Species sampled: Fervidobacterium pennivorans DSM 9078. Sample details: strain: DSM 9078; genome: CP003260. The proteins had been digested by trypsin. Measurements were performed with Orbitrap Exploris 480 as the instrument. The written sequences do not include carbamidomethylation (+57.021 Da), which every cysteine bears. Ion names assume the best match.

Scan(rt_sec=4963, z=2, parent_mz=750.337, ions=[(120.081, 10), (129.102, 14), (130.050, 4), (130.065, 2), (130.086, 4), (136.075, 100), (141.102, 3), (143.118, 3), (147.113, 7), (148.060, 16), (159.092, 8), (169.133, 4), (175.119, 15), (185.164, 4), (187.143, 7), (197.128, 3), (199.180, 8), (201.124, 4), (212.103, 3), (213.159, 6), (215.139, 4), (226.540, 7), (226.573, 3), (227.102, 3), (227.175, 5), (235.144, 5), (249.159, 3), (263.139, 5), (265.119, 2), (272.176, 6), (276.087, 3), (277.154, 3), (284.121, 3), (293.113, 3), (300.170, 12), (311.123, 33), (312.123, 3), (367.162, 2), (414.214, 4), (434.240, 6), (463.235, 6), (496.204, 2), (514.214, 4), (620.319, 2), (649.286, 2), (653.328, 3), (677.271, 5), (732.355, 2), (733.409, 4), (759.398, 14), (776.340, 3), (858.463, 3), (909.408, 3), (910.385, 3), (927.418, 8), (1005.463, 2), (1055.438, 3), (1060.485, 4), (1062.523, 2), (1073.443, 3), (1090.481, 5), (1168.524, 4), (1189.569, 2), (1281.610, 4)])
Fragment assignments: 148.060 y1 +E, 311.123 y2 +Y, 300.170 b2 +WL, 414.214 b3 +N, 927.418 b8, 1090.481 b9 +Y, 130.050 y1-H2O, 293.113 y2-H2O, 909.408 b8-H2O, 910.385 b8-NH3, 272.176 a2, 212.103 int. NP, 227.102 int. PE, 235.144 int. YV-CO, 263.139 int. YV, 514.214 int. PEGTE, 136.075 imm(Y), 159.092 imm(W)
Assignment: WLNPEGTEYVYE 99%
Mods: none
Share of listed intensity explained: 52%
Backbone bonds with an ion: 6 of 11
Source protein: Elongation factor G (fusA, H9UDA0)
Location: 190-201
Taxon: Fervidobacterium pennivorans
Residues whose order the peaks leave open: W1-L2, P4-E8